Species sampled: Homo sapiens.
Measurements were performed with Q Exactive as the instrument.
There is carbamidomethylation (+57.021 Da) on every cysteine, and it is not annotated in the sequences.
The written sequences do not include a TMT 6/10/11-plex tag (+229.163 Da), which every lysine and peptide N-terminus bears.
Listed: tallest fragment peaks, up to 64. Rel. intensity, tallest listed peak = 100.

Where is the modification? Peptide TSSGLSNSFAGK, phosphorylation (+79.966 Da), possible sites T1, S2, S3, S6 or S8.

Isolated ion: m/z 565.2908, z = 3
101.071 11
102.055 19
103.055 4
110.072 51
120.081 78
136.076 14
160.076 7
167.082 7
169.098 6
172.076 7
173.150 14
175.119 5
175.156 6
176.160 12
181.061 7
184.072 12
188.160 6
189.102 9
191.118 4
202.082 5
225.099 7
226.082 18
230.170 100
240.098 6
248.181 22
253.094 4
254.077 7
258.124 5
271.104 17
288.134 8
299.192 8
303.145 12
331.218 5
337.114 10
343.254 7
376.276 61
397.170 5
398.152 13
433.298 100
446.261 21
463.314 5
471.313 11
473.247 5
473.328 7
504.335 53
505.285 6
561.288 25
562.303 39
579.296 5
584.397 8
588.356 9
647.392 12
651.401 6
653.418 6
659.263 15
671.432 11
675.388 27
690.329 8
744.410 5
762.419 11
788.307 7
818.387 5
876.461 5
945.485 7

The modification lies on S8, hence TSSGLSNS(+79.97)FAGK. Ion evidence (b6 at 762.419 and b7 at 876.461) fits S8, not S6. S8 accounts for b4 at 562.303, b5 at 675.388 and b6 at 762.419, which S3 cannot do. Evidence: b4 at 562.303, b5 at 675.388 and b6 at 762.419. Fits S8. Does not fit S2.

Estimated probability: 95%
Fragment assignments:
  120.081 F immonium
  184.072 SN-H2O internal
  202.082 SN internal
  230.170 cleaved tag
  331.218 b1
  376.276 y1
  433.298 y2
  504.335 y3
  505.285 b3
  562.303 b4
  647.392 a5
  651.401 y4
  675.388 b5
  744.410 b6-H2O
  762.419 b6
  876.461 b7
  945.485 b8-H3PO4